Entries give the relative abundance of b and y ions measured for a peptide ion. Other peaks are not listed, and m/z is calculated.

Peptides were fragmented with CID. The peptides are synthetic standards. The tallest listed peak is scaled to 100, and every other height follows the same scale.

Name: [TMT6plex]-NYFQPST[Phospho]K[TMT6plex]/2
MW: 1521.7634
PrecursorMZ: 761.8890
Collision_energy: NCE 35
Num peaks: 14
344.213 12 b1
376.276 86 y1
507.276 23 b2
557.290 5 y2
590.286 5 y7^2
644.322 12 y3
654.345 47 b3
741.375 53 y4
782.403 100 b4
879.456 2 b5
966.488 9 b6
1016.502 9 y6
1147.502 5 b7
1179.565 7 y7

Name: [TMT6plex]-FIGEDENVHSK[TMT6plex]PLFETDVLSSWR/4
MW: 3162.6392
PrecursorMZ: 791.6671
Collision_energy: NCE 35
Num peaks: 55
361.198 4 y2
377.239 12 b1
431.725 2 y7^2
448.230 7 y3
490.323 16 b2
535.262 33 y4
546.770 4 y9^2
547.344 9 b3
572.310 93 b11^3
604.661 7 b12^3
620.304 1 y10^2
632.014 5 y14^3
635.817 21 b9^2
642.356 26 b13^3
648.346 39 y5
676.387 28 b4
677.700 72 y15^3
679.333 18 b10^2
691.379 32 b14^3
710.723 4 y16^3
725.372 10 y12^2
734.393 48 b15^3
747.415 39 y6
748.737 33 y17^3
768.076 13 b16^3
806.418 100 b17^3
830.094 10 y19^3
839.441 51 b18^3
857.962 28 b11^2
862.442 18 y7
873.108 2 y20^3
877.135 29 b19^3
892.115 7 y21^3
904.001 24 y13^2
906.488 12 b12^2
920.456 26 b6
929.810 11 y22^3
947.517 100 y14^2
963.489 29 y8
997.183 6 b22^3
1016.047 95 y15^2
1034.499 34 b7
1036.564 10 b14^2
1065.581 7 y16^2
1092.532 16 y9
1101.086 5 b15^2
1122.602 5 y17^2
1133.568 40 b8
1151.610 2 b16^2
1187.124 1 y18^2
1209.123 1 b17^2
1239.600 13 y10
1258.657 1 b18^2
1352.684 2 y11
1449.737 35 y12

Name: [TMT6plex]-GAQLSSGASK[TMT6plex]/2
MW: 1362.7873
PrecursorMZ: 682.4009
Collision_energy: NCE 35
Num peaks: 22
287.192 12 b1
358.229 23 b2
376.276 37 y1
383.219 3 y6^2
439.761 3 y7^2
463.308 26 y2
486.287 74 b3
503.790 5 y8^2
534.345 18 y3
539.309 48 y9^2
591.366 45 y4
599.371 60 b4
678.398 3 y5
686.403 9 b5
765.430 100 y6
773.435 25 b6
830.457 17 b7
878.514 51 y7
901.494 22 b8
988.526 25 b9
1006.573 43 y8
1077.610 14 y9

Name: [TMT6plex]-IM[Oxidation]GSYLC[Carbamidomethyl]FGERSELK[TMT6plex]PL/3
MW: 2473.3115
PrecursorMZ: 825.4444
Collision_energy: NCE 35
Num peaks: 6
536.340 100 y7^2
699.497 50 y4
797.406 100 b5
888.418 100 b13^2
1066.540 50 y16^2
1123.589 50 b15^2

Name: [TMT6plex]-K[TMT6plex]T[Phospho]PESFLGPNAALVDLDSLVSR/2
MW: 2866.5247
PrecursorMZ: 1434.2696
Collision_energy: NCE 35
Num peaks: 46
474.303 3 y4
561.336 89 y5
587.428 29 b1
629.854 1 y12^2
676.362 6 y6
735.402 2 y14^2
763.912 2 y15^2
768.442 3 b2
789.446 100 y7
820.454 2 y16^2
876.460 1 b12^2
904.473 19 y8
933.002 6 b13^2
937.505 2 y18^2
982.537 6 b14^2
994.537 16 b4
1002.026 11 y19^2
1003.542 10 y9
1040.050 8 b15^2
1050.552 4 y20^2
1081.569 8 b5
1096.592 6 b16^2
1116.626 19 y10
1141.059 12 y21^2
1154.106 5 b17^2
1187.663 25 y11
1197.622 7 b18^2
1228.638 13 b6
1254.164 5 b19^2
1258.700 22 y12
1303.698 28 b20^2
1341.722 39 b7
1347.214 5 b21^2
1372.743 33 y13
1398.743 18 b8
1469.796 26 y14
1495.796 4 b9
1526.817 50 y15
1609.839 7 b10
1639.901 14 y16
1680.876 5 b11
1751.913 7 b12
1786.970 16 y17
1864.997 3 b13
1874.002 29 y18
1964.066 10 b14

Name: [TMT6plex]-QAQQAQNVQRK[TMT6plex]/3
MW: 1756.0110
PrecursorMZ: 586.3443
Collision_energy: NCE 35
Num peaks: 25
330.721 8 y3^2
358.229 17 b1
376.276 17 y1
380.256 3 y4^2
429.266 11 b2
437.277 3 y5^2
501.306 5 y6^2
532.377 4 y2
536.825 8 y7^2
557.324 16 b3
600.854 4 y8^2
660.435 3 y3
664.883 14 y9^2
685.383 14 b4
691.379 13 b10^2
700.402 100 y10^2
756.420 16 b5
759.504 2 y4
873.547 3 y5
884.479 6 b6
998.522 5 b7
1001.605 2 y6
1072.642 2 y7
1097.590 1 b8
1225.649 1 b9

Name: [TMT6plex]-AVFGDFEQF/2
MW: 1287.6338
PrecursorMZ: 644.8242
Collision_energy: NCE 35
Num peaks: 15
294.145 25 y2
301.207 7 b1
400.276 53 b2
423.187 8 y3
547.344 26 b3
570.256 9 y4
604.366 9 b4
685.283 1 y5
719.393 75 b5
742.304 7 y6
866.461 100 b6
889.373 16 y7
988.441 3 y8
995.504 74 b7
1123.562 21 b8

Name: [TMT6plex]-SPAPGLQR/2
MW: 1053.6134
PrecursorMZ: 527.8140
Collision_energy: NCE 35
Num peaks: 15
175.119 13 y1
285.672 7 y5^2
303.178 2 y2
317.202 46 b1
414.255 2 b2
416.262 2 y3
473.283 2 y4
485.292 46 b3
570.336 14 y5
582.345 1 b4
639.366 19 b5
641.373 3 y6
738.426 100 y7
752.450 25 b6
880.509 24 b7

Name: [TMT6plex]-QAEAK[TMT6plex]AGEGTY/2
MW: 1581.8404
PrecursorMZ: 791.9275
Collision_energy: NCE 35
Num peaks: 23
283.129 1 y2
358.229 20 b1
429.266 14 b2
477.758 2 y7^2
493.805 22 b5^2
513.277 1 y8^2
526.214 1 y5
529.324 28 b6^2
558.308 46 b3
597.251 4 y6
613.317 4 y10^2
622.356 100 b8^2
629.346 17 b4
650.867 40 b9^2
701.391 72 b10^2
954.509 10 y7
986.604 8 b5
1025.547 29 y8
1057.641 4 b6
1114.662 2 b7
1154.589 14 y9
1225.626 28 y10
1243.705 2 b8

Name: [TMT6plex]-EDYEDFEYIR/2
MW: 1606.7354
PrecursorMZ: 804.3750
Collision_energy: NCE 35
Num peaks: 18
288.203 1 y2
359.213 8 b1
451.266 16 y3
474.240 38 b2
567.759 3 y8^2
580.309 3 y4
637.303 7 b3
727.377 100 y5
766.346 15 b4
842.404 11 y6
881.373 96 b5
971.447 4 y7
1028.441 8 b6
1134.510 42 y8
1157.484 31 b7
1249.537 7 y9
1320.547 12 b8
1433.631 6 b9

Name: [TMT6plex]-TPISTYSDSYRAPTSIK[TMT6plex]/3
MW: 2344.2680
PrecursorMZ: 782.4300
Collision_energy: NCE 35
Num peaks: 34
331.218 11 b1
376.276 13 y1
387.750 1 y5^2
489.360 6 y2
501.319 1 y7^2
541.355 4 b3
576.392 4 y3
582.851 1 y8^2
626.367 66 y9^2
628.387 4 b4
677.440 7 y4
683.880 3 y10^2
727.396 5 y11^2
729.434 7 b5
750.880 42 b11^2
774.492 10 y5
808.928 4 y12^2
834.925 2 b13^2
845.529 10 y6
859.452 5 y13^2
885.449 1 b14^2
892.498 4 b6
902.968 7 y14^2
928.965 6 b15^2
959.510 4 y15^2
979.530 2 b7
985.507 8 b16^2
1001.630 1 y7
1008.036 100 y16^2
1094.557 66 b8
1164.694 1 y8
1181.589 1 b9
1251.726 3 y9
1344.652 1 b10

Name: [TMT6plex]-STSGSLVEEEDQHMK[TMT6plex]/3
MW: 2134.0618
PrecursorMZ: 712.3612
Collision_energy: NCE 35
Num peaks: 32
322.691 17 y3^2
376.276 71 y1
386.720 6 y4^2
444.234 9 y5^2
505.282 6 b3
507.316 100 y2
508.755 31 y6^2
562.303 9 b4
573.277 20 y7^2
637.798 17 y8^2
644.375 51 y3
649.335 20 b5
687.332 26 y9^2
743.874 11 y10^2
762.419 46 b6
772.434 14 y4
787.390 6 y11^2
814.884 60 b13^2
815.901 17 y12^2
859.417 6 y13^2
861.488 40 b7
880.404 34 b14^2
887.461 17 y5
909.941 6 y14^2
990.531 80 b8
1016.503 9 y6
1119.573 17 b9
1145.546 3 y7
1248.616 11 b10
1274.588 6 y8
1363.643 31 b11
1491.701 20 b12

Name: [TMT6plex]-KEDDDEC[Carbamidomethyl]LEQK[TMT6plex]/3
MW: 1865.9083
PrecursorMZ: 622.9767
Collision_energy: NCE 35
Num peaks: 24
244.158 4 b2^2
252.671 4 y2^2
317.192 6 y3^2
373.734 9 y4^2
376.276 69 y1
453.749 13 y5^2
481.219 9 b6^2
487.308 13 b2
504.334 78 y2
518.271 6 y6^2
561.235 37 b7^2
575.784 4 y7^2
633.377 54 y3
682.298 78 b9^2
690.811 4 y9^2
717.362 4 b4
746.461 100 y4
755.332 2 y10^2
832.389 6 b5
906.492 4 y5
961.431 13 b6
1121.462 7 b7
1234.546 6 b8
1363.589 2 b9